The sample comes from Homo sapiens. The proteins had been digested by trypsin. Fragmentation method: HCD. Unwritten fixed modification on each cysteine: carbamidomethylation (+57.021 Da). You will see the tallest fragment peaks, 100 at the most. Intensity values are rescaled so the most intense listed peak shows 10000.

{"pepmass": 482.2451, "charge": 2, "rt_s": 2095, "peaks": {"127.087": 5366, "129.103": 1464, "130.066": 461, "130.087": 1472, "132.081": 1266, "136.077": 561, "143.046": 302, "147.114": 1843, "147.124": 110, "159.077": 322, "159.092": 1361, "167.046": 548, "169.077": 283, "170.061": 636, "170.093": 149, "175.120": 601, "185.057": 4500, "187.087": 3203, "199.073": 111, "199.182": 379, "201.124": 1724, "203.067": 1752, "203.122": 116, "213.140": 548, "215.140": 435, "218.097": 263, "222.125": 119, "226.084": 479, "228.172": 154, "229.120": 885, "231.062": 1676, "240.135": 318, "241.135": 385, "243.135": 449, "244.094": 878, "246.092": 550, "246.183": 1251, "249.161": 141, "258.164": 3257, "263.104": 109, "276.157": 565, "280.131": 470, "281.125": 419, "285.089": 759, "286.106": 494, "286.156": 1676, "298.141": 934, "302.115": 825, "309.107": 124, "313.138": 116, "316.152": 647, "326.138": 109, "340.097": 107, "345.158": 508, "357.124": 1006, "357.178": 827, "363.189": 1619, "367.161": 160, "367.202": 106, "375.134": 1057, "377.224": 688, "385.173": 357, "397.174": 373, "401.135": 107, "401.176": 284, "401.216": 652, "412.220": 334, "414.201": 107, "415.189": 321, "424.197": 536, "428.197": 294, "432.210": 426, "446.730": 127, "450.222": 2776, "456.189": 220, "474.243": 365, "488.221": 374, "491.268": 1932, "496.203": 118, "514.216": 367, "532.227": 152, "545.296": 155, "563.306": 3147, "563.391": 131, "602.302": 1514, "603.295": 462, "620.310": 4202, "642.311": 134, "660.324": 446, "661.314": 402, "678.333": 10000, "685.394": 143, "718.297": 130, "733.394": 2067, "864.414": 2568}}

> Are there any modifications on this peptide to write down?
Yes. The peptide carries the following: deamidation on N3.

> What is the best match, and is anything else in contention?
  VWN[+0.9840]ISSEK	0.99

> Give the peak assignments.
ion	m/z
y1-H2O	129.103
y1-NH3	130.087
y1	147.114
Imm-W	159.092
a2	258.164
y2	276.157
b2	286.156
N[+0.9840]IS-H2O internal	298.141
N[+0.9840]IS internal	316.152
y3	363.189
y7-NH3(2+)	424.197
y4-H2O	432.210
y4	450.222
y5-H2O	545.296
y5	563.306
y6-H2O	660.324
y6	678.333
y7	864.414

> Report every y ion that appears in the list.
y1, y2, y3, y4, y5, y6 and y7.

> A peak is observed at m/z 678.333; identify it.
The peak at m/z 678.333 is y6: the last 6 residues (NISSEK), charge 1+.

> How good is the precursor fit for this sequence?
The computed m/z is 482.2427; the error is therefore +4.9 ppm.

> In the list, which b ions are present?
b2.